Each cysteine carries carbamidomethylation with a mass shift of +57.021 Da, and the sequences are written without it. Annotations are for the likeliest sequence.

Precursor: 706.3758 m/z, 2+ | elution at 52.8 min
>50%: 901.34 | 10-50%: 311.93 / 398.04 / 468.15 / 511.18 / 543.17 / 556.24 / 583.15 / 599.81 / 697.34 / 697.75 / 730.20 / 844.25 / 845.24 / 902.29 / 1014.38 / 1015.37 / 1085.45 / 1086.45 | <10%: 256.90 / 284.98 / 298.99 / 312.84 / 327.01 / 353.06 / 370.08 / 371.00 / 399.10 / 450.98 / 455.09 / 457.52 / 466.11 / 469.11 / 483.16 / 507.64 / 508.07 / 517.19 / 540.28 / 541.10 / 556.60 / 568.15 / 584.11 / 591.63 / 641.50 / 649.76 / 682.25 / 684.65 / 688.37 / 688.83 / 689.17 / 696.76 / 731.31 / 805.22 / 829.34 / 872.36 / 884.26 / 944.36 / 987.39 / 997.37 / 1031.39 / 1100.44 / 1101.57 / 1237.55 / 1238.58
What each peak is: 298.99 -> a4 | 311.93 -> y2 | 327.01 -> b4 | 370.08 -> a5 | 398.04 -> b5 | 399.10 -> b5 13C | 468.15 -> y4 | 469.11 -> y4 13C | 483.16 -> a6 | 507.64 -> y9²⁺ | 511.18 -> b6 | 543.17 -> y10²⁺ | 568.15 -> b7 | 583.15 -> y5 | 584.11 -> y5 13C | 599.81 -> y11²⁺ | 682.25 -> b8 | 697.34 -> parent-H2O²⁺ | 730.20 -> y6 | 731.31 -> y6 13C | 829.34 -> b9 | 844.25 -> y7 | 845.24 -> y7 13C | 884.26 -> y8-NH3 | 901.34 -> y8 | 902.29 -> y8 13C | 944.36 -> b10 | 997.37 -> y9-NH3 | 1014.38 -> y9 | 1015.37 -> y9 13C | 1085.45 -> y10 | 1086.45 -> y10 13C | 1100.44 -> b12 | 1237.55 -> b13 | 1238.58 -> b13 13C
What it could be:
#1 GGVIAIGNFDGVHR	99%
Modifications: none; Chemical formula: C62H98N20O18; Share of listed intensity explained: 75%; Cleavages seen: 10 of 13; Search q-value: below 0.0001

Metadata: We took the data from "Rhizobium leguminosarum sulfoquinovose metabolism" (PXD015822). Source species: Rhizobium cf. leguminosarum. The protease used was trypsin. Mass spectrometer: LTQ Orbitrap Elite. Fragmentation method: CID. The fragment scans are low resolution (about ±0.5 m/z).